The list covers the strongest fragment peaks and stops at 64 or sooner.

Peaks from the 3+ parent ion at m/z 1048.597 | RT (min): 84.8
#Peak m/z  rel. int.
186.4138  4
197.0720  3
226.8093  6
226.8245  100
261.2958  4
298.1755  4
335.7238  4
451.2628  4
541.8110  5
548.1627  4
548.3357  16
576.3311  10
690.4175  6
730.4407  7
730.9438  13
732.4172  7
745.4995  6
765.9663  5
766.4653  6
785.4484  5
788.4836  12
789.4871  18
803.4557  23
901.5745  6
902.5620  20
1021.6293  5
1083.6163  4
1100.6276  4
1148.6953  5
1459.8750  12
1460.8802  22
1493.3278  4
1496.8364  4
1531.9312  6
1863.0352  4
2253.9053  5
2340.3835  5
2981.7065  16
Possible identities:
1. [TMTpro]-TAAPSAPLSIADDVAPTIVIAK[TMTpro]EER (90%)
Mods: a TMTpro tag on the N-terminus and a TMTpro tag on K22
Molecular formula: C127[13C]14H237N31[15N]4O44
Calculated mass: 3142.7735 Da
Intensity explained: 24%
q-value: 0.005
Protein: DNA polymerase I (polA, Q6MPP6)
Species: Bdellovibrio bacteriovorus
Observed mass: 3142.769 Da
Fragment annotation:
  298.1755 int PLS
  548.3357 b3
  730.4407 y10 2+
  732.4172 b5
  765.9663 y11 2+
  766.4653 y11 2+ isotope
  785.4484 b6-H2O
  803.4557 b6
  1100.6276 b9
  1148.6953 y7
  1459.8750 y10

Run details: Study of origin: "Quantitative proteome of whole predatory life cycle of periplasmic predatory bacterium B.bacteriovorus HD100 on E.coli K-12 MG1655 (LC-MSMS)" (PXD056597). Taxonomy: Bdellovibrio bacteriovorus HD100. Conditions of this sample: strain: HD100 and K-12 MG1655; material: cell pellet; genotype: wild type; medium: Ca/HEPES buffer. Digestion of the proteins employed trypsin. The spectra were recorded on Orbitrap Fusion Lumos.